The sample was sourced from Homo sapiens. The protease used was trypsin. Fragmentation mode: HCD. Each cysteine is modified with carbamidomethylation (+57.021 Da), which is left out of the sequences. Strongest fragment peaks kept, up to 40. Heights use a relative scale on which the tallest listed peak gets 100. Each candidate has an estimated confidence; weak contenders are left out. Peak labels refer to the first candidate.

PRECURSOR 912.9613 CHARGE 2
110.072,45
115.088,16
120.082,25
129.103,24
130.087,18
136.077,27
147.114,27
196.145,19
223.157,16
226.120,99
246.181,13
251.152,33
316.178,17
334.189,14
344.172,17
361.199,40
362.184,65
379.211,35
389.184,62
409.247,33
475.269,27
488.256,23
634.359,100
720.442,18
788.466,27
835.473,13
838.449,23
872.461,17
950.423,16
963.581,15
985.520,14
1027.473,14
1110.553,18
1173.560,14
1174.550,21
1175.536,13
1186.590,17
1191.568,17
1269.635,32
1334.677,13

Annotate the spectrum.
* 147.114 = y1 +K
* 246.181 = y2 +V
* 409.247 = y3 +Y
* 634.359 = y5 +PQ
* 838.449 = y7 +GF
* 985.520 = y8 +F
* 1186.590 = y10 +NS
* 379.211 = b3 +QIH
* 1191.568 = b10
* 129.103 = y1-H2O
* 130.087 = y1-NH3
* 1269.635 = y11-CH4SO
* 361.199 = b3-H2O
* 362.184 = b3-NH3
* 475.269 = b4-NH3
* 1027.473 = b9-NH3
* 1173.560 = b10-H2O
* 1174.550 = b10-NH3
* 223.157 = int IH-CO
* 226.120 = int PQ
* 251.152 = int IH
* 389.184 = int PQY
* 488.256 = int PQYV
* 110.072 = imm(H)
* 120.082 = imm(F)
* 136.077 = imm(Y)

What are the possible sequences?
QIHLM[Oxidation]NSFGFPQYVK (confidence 0.99)

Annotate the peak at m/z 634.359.
The ion y5 gives the peak at m/z 634.359; it corresponds to the last 5 residues (PQYVK), charge 1+.

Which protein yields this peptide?
Origin recognition complex subunit 4 (ORC4, O43929), residues 214 to 228.

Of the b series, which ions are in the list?
b3 and b10.

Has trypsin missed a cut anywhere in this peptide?
None present.